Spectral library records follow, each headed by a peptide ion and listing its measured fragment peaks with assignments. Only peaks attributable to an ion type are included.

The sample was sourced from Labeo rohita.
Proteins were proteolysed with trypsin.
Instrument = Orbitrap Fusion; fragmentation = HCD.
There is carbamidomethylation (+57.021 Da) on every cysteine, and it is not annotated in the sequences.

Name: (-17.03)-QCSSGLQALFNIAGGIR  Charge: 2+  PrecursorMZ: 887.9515
120.080 | 41% "immonium F"
175.118 | 30% "y1"
402.242 | 61% "y4"
485.141 | 100% "b5-H2O"
503.150 | 44% "b5"
616.243 | 35% "b6"
700.398 | 42% "y7"
815.328 | 55% "b8"
847.475 | 63% "y8"
960.558 | 34% "y9"
1031.593 | 79% "y10"
1159.637 | 65% "y11"
Estimated confidence: 99%